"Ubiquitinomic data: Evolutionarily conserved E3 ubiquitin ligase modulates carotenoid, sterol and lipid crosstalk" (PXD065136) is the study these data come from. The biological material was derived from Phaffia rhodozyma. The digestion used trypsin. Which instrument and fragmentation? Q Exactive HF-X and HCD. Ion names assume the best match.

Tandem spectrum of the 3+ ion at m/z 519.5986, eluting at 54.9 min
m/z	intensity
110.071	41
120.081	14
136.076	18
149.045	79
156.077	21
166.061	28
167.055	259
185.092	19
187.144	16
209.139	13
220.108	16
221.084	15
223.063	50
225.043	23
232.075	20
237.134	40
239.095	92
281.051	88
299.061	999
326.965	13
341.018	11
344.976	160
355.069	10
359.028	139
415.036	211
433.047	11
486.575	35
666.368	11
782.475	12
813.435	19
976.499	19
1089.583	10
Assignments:
156.08 y1
666.37 y6
813.44 y7
976.50 y8
1089.58 y9
486.58 y12(3+)
237.13 b2
209.14 a2
110.07 imm(H)
120.08 imm(F)
136.08 imm(Y)
Possible sequences: {"VHAC(+57.02)LYFVRPTGH": "high, 90%"}
Modifications: carbamidomethylation on C4; Chemical formula: C71H105N21O17S; Theoretical neutral mass: 1555.7718 Da; Precursor error: +1.4 ppm; Explained intensity: 10%; Bonds covered: 7 of 12; Protein: Probable cdc12-septin (A0A0F7SNR8); Position in protein: 140-152; Precursor neutral mass: 1555.774 Da; Cleavage: one end was not made by the enzyme; Order taken from the database: A3-C4, V8-G12